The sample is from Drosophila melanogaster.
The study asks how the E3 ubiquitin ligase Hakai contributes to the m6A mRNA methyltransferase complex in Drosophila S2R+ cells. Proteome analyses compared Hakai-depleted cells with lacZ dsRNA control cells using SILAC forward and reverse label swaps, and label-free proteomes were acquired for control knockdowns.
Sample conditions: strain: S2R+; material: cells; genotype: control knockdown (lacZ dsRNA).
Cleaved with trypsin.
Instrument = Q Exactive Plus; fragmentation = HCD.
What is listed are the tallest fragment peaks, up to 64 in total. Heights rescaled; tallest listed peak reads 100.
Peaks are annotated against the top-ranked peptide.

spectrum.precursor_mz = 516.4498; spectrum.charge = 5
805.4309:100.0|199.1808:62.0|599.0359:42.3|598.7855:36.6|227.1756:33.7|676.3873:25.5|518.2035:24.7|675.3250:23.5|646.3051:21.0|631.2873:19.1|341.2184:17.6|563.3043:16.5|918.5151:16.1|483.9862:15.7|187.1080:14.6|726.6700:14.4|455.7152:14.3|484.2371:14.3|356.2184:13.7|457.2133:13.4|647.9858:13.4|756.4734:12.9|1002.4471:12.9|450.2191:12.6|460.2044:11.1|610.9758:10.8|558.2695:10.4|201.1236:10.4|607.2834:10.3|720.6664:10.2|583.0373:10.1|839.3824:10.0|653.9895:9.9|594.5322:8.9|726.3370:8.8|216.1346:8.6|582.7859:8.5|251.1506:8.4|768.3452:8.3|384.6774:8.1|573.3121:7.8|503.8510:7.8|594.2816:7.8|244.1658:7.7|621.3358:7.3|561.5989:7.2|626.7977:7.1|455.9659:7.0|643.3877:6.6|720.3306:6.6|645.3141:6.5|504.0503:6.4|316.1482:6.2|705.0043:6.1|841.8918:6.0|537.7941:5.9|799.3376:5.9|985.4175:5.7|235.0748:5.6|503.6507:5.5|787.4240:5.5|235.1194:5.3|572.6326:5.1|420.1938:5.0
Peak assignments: 518.2035 (y3) | 631.2873 (y4) | 316.1482 (y4^2) | 768.3452 (y5) | 384.6774 (y5^2) | 839.3824 (y6) | 420.1938 (y6^2) | 1002.4471 (y7) | 558.2695 (y8^2) | 626.7977 (y9^2) | 675.3250 (y10^2) | 841.8918 (y13^2) | 561.5989 (y13^3) | 607.2834 (y14^3) | 726.3370 (y17^3) | 187.1080 (b2) | 646.3051 (b6) | 985.4175 (y7-NH3) | 503.6507 (prec-CH4SO^5) | 645.3141 (prec^4) | 460.2044 (int(SKED)) | 503.8510 (prec-CH4SO^5 13C) | 504.0503 (prec-CH4SO^5 13C2) | 726.6700 (y17^3 13C)
Interpretation: SVSKEDIHSM(+15.99)VPHLYAHIC(+125.05)DR
Match probability: 0.99
Close rivals: none close
Modified residues: oxidation on M10 and N-ethylmaleimide on C19; Chemical formula: C111H172N32O35S2; Calculated monoisotopic mass: 2577.2104 Da; Mass error: +0.8 ppm; Matched intensity: 29%; Bonds covered: 13 of 20; Order not shown by the fragments: S1-V2, S3-K4, E5-D6, S9-V11, C19-R21